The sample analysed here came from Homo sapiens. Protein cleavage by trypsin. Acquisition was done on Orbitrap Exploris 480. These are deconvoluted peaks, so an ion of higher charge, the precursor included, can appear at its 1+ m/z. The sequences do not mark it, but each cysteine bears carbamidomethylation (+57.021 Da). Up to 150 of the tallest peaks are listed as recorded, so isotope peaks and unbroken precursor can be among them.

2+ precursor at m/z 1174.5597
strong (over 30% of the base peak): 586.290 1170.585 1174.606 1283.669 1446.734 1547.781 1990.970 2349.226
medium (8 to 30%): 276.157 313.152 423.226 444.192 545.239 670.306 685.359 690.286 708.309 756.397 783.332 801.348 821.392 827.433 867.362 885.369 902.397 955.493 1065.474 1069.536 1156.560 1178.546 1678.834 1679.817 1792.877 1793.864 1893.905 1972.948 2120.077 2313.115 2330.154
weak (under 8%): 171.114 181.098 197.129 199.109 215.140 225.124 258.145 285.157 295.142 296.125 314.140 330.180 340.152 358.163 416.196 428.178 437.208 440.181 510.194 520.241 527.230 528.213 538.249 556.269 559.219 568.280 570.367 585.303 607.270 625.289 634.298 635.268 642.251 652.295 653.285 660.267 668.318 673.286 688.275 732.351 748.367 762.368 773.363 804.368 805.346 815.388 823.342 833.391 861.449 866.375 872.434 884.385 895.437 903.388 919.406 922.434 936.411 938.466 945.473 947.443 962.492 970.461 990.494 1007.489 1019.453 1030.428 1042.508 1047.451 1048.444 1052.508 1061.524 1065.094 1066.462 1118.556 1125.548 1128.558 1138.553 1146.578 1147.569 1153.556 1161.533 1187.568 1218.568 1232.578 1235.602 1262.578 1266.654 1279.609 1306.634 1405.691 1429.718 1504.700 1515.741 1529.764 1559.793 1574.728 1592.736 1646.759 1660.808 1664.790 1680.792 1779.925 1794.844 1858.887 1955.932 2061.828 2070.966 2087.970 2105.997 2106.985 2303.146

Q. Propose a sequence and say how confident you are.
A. ELDPTNMTYITNQAAVYFEK - confident

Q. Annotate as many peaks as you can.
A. 171.11 AV internal, 181.10 PT-H2O internal, 199.11 PT internal, 215.14 a2, 225.12 b2-H2O, 258.15 y2-H2O, 276.16 y2, 295.14 PTN-H2O internal, 313.15 PTN internal, 340.15 b3-H2O, 358.16 b3, 423.23 y3, 428.18 DPTN internal, 437.21 b4-H2O, 440.18 YFE internal, 444.19 PTNM internal, 538.25 b5-H2O, 545.24 PTNMT internal, 556.27 b5, 568.28 y4-H2O, 586.29 y4, 652.30 b6-H2O, 653.29 b6-NH3, 670.31 b6, 685.36 y5, 708.31 PTNMTY internal, 756.40 y6, 783.33 b7-H2O, 801.35 b7, 827.43 y7, 884.39 b8-H2O, 885.37 b8-NH3, 902.40 b8, 938.47 y8-NH3, 955.49 y8, 1047.45 b9-H2O, 1048.44 b9-NH3, 1052.51 y9-NH3, 1069.54 y9, 1153.56 y10-NH3, 1170.59 y10, 1178.55 b10, 1262.58 b11-NH3, 1266.65 y11-NH3, 1283.67 y11, 1429.72 y12-NH3, 1446.73 y12, 1529.76 y13-H2O, 1547.78 y13, 1574.73 b14-H2O, 1592.74 b14, 1646.76 b15-NH3, 1660.81 y14-H2O, 1678.83 y14, 1792.88 y15, 1893.91 y16, 1972.95 y17-H2O, 1990.97 y17, 2087.97 y18-H2O, 2106.00 y18, 2106.99 y18 M+1

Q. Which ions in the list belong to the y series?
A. y2, y3, y4, y5, y6, y7, y8, y9, y10, y11, y12, y13, y14, y15, y16, y17 and y18.

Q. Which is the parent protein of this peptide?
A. Stress-induced-phosphoprotein 1 (STIP1, P31948), residues 253 to 272.

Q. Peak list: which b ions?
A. b3, b5, b6, b7, b8, b10 and b14.